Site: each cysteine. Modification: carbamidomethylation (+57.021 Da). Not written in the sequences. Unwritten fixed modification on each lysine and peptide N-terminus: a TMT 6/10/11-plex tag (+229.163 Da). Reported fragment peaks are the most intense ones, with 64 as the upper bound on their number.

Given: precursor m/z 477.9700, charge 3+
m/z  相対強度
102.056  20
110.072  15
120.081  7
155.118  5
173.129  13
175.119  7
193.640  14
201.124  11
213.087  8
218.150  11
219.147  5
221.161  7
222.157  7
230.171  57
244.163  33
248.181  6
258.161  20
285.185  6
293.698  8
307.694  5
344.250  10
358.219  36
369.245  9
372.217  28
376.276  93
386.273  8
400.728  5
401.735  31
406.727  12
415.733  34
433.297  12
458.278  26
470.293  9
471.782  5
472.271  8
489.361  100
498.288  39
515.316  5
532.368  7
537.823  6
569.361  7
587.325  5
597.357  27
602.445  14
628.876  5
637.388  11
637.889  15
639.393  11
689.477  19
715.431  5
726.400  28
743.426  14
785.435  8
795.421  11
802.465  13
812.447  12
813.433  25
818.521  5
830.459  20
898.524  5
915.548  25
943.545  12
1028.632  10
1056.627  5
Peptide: REVESILK
Conf.: high, 99%
Close rivals: nothing close
Modifications: only the fixed ones; Formula: C58[13C]8H116N14[15N]2O18; From protein: BCL2/adenovirus E1B 19 kDa protein-interacting protein 3 (Bnip3, O55003); Taxon: Mus musculus; Neutral mass: 1430.888 Da; Order not fixed by the main ion series: none
What each peak is:
- E immonium, 102.056
- int. SI-CO, 173.129
- b1 2+, 193.640
- int. SI, 201.124
- cleaved tag, 230.171
- b2 2+, 258.161
- b3 2+, 307.694
- b4 2+, 372.217
- y1, 376.276
- b1, 386.273
- b5-H2O 2+, 406.727
- b5 2+, 415.733
- b6 2+, 472.271
- y2, 489.361
- b2-NH3, 498.288
- b2, 515.316
- b3-NH3, 597.357
- y3, 602.445
- y4, 689.477
- a4, 715.431
- b4-NH3, 726.400
- b4, 743.426
- a5, 802.465
- b5-H2O, 812.447
- b5-NH3, 813.433
- y5, 818.521
- b5, 830.459
- a6, 915.548
- b6, 943.545
- a7, 1028.632
- b7, 1056.627

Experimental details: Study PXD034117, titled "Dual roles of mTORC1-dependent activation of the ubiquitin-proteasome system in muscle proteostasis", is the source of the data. Taxon: Mus musculus. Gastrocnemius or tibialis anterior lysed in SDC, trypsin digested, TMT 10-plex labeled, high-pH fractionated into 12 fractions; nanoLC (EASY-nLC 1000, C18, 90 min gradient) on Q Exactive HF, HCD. Conditions of this sample: material: skeletal muscle. Proteins were cut into peptides with trypsin. Tandem mass spectra were obtained on Q Exactive HF.